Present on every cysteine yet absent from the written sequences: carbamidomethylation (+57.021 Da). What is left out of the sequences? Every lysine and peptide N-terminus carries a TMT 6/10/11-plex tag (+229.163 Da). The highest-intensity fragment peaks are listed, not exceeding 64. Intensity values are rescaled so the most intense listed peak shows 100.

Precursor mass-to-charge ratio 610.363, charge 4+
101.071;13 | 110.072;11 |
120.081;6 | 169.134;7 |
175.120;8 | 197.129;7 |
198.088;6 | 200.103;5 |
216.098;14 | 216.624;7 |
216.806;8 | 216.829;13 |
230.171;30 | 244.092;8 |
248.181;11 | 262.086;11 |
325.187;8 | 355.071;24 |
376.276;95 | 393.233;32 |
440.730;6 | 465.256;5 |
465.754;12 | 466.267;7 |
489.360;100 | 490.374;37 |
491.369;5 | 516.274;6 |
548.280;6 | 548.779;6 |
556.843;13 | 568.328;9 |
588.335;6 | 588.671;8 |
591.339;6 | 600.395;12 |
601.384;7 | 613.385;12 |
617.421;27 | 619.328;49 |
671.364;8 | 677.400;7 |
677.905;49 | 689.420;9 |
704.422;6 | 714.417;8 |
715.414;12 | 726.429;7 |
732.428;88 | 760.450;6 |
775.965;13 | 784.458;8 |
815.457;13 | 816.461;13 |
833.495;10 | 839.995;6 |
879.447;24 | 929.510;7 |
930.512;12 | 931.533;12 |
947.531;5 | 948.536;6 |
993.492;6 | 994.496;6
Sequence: EKLPGELEPVQAAQNK
Est. probability: 99%
Competing matches: none in contention
Intensity explained: 26%; Bond coverage: 8 of 15; Protein: Eukaryotic translation initiation factor 3 subunit G (Eif3g, Q5RK09); Protein's organism: Rattus norvegicus; Residues the ladder does not order: E1-E6, A13-N15
Ion assignments: 101.07 Imm-Q, 230.17 whole tag, 325.19 internal PVQ, 376.28 y1+, 556.84 b6++, 613.39 b7++, 677.91 b8++, 689.42 y4+, 726.43 b9++, 760.45 y5+, 775.97 b10++, 840.00 b11++

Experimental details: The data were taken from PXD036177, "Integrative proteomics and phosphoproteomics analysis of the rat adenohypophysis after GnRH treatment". The sample originates from Rattus norvegicus. Recorded for this sample: material: adenohypophysis; multiplexed conditions: negative control and GnRH (gonadorelin) treated. Protein cleavage by trypsin. Acquisition details: instrument Q Exactive HF, fragmentation HCD.